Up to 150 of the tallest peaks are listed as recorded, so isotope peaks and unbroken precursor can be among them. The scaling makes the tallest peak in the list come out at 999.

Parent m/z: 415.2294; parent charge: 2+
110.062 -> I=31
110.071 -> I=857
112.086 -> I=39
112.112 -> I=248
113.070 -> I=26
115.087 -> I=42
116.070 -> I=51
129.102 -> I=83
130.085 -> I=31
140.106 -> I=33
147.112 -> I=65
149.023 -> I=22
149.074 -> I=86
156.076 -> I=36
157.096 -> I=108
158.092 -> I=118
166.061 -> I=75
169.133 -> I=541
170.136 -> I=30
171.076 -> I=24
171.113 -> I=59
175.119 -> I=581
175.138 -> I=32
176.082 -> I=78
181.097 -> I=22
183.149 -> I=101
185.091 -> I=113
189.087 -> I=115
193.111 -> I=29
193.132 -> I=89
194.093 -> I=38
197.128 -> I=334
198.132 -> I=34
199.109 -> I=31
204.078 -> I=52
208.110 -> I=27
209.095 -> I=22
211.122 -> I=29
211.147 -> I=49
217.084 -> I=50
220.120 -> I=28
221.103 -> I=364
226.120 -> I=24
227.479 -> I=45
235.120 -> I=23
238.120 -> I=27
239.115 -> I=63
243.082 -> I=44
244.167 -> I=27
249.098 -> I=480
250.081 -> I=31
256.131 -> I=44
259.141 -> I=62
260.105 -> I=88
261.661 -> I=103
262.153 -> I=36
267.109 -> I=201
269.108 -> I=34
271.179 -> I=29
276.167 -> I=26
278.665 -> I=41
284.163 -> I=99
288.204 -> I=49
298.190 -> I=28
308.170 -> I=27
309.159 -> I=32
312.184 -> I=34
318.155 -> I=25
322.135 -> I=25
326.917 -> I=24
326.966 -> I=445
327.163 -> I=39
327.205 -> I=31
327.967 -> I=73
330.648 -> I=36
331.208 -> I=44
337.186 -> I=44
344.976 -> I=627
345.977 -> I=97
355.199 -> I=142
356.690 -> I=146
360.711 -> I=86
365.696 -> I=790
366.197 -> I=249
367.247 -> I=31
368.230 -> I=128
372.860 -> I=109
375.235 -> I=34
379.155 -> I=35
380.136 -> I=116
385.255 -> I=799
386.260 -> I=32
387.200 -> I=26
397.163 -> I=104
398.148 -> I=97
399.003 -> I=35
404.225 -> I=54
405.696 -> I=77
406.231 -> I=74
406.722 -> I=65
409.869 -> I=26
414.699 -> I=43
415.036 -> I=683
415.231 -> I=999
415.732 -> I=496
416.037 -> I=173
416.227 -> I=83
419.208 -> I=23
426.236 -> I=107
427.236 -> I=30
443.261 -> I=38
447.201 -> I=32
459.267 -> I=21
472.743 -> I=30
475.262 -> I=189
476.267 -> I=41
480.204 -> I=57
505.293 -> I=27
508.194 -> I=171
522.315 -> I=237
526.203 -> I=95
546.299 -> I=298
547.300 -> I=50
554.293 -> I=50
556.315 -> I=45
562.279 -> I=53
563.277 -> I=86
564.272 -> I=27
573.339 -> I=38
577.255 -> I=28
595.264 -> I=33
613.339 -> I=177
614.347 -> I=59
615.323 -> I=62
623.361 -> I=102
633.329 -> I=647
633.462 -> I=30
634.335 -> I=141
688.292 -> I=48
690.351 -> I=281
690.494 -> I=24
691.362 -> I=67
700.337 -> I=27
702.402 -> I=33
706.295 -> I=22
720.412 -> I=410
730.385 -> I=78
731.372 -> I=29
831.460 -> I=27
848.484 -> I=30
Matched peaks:
- 175.12: y1 +R
- 276.17: y2 +T
- 404.23: y4 +GA
- 475.26: y5 +A
- 546.30: y6 +A
- 284.16: b3 +SVP
- 355.20: b4 +A
- 426.24: b5 +A
- 554.29: b7 +GA
- 158.09: y1-NH3
- 259.14: y2-NH3
- 387.20: y4-NH3
- 337.19: b4-H2O
- 327.21: a4
- 415.23: precursor(2+)
- 112.09: imm(R-NH3)
- 415.73: precursor(2+)+i
- 427.24: b5+i
- 476.27: y5+i
- 547.30: y6+i
Leading candidate: SVPAAGATR - probable, 90%
Formula: C34H60N12O12
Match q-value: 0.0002
Protein's organism: Bos taurus
Measured neutral mass: 828.444 Da
Residues the ladder does not order: S1-P3, G6-A7

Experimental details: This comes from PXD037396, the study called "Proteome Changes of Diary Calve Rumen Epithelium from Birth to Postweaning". Taxonomy: Bos taurus. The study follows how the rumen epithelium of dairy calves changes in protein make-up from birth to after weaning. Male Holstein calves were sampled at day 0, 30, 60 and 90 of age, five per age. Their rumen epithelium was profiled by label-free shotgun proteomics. Sample conditions: strain: Holstein; material: rumen epithelium. Digest: trypsin. Note that the data were acquired on Q Exactive HF with HCD fragmentation.